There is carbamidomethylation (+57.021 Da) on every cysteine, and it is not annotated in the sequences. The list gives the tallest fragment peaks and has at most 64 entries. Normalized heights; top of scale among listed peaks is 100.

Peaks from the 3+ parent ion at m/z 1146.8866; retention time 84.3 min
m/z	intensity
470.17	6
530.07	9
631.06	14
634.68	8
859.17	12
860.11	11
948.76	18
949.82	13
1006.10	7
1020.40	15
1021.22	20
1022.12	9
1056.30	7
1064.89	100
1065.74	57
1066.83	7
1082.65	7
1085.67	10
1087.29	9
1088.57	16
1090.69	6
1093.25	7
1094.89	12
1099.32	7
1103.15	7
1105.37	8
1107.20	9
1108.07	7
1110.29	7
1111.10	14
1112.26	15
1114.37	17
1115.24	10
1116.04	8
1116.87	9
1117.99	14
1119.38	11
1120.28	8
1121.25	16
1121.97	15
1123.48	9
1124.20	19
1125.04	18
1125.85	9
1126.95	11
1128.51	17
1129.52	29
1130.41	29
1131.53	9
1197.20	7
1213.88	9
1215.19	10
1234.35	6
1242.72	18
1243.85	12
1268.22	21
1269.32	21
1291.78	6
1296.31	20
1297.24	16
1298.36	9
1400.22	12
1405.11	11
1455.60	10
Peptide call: LM(ox)NEPIEGDEGDILGQLGAAMPQAIEVTPEER [40%] or LMNEPIEGDEGDILGQLGAAM(ox)PQAIEVTPEER [20%]
Localization is not certain.
Neutral mass: 3437.638 Da
Annotation for the leading candidate:
530.07 y4
631.06 y5 +T
859.17 y7 +EV
1020.40 b20²⁺
1234.35 b24²⁺
1405.11 b27²⁺ +IEV
1455.60 b28²⁺ +T

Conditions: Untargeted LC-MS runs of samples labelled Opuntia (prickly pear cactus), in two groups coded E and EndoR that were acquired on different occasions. The protein sample was treated with trypsin for digestion. How were the ions fragmented? By CID. Fragment tolerance: 0.5 m/z.